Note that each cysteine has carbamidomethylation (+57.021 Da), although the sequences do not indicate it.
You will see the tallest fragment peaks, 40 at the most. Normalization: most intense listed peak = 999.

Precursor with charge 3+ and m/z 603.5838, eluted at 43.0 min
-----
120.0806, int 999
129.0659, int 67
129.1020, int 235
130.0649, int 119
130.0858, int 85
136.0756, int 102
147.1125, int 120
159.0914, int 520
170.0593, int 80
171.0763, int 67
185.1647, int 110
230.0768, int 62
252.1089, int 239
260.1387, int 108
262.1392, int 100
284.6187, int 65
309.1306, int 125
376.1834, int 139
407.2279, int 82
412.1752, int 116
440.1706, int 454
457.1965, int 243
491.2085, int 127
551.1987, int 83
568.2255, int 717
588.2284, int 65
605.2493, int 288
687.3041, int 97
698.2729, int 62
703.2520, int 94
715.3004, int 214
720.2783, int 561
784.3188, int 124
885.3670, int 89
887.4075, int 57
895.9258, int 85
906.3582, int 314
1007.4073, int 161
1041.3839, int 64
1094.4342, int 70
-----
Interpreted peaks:
120.0806  imm(F)
129.1020  y1-H2O
130.0858  y1-NH3
147.1125  y1
159.0914  imm(W)
230.0768  int DN
252.1089  b2
262.1392  y2
284.6187  b5^2
309.1306  b3
376.1834  y3
412.1752  a4
440.1706  b4
491.2085  y4
551.1987  b5-NH3
568.2255  b5
588.2284  y5-NH3
605.2493  y5
687.3041  a6
698.2729  b6-NH3
703.2520  y6-NH3
715.3004  b6
720.2783  y6
784.3188  b7-H2O
885.3670  b8-H2O
906.3582  y7
1007.4073  y8
1094.4342  y9
Matches:
  HNGMQFSTWDNDNDK (prob. 99%)
Modifications: none; Calculated monoisotopic mass: 1807.7220 Da; Error: +4.2 ppm; Bond coverage: 13 of 14; Species: Homo sapiens; Residues the ladder does not order: H1-N2

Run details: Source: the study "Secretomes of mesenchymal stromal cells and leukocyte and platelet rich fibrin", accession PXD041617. Species of origin: Homo sapiens. Conditions of this sample: material: L-PRF conditioned medium; extract: conditioned medium, 3 kDa ultrafiltration. Proteins were subjected to digestion with trypsin. Data were collected with HCD fragmentation on LTQ Orbitrap Elite.